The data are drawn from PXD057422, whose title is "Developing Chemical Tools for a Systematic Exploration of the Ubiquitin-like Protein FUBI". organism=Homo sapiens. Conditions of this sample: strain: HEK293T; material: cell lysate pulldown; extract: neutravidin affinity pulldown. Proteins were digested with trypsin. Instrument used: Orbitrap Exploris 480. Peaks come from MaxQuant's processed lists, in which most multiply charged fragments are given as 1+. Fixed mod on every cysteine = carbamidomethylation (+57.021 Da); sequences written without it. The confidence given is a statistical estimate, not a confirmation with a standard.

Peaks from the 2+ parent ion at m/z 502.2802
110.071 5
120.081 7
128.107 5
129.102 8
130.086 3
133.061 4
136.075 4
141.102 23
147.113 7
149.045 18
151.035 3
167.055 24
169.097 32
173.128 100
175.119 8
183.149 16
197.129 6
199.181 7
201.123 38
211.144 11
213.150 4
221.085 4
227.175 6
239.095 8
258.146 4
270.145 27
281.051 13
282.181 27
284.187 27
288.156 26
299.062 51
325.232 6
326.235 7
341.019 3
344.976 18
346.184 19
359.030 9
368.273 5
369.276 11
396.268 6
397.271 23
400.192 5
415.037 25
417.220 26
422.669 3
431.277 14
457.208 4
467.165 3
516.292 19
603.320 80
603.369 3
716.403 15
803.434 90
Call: SISISVARGGG
Probability correct: 0.99
Competing matches: none close
Mods: none; Calculated monoisotopic mass: 1002.5458 Da; Mass error: +0.0 ppm; Bond coverage: 7 of 10; From protein: Keratin, type II cytoskeletal 1 (KRT1, P04264); Location: 75-85; Precursor neutral mass: 1002.546 Da; Specificity: one end was not made by the enzyme; Order not shown by the fragments: S1-I2, R8-G9
Fragment ions: 133.061: y2, 173.128: a2, 201.123: b2, 258.146: SVA internal, 270.145: b3-H2O, 288.156: b3, 346.184: y4, 400.192: y5-NH3, 417.220: y5, 516.292: y6, 603.320: y7, 716.403: y8, 803.434: y9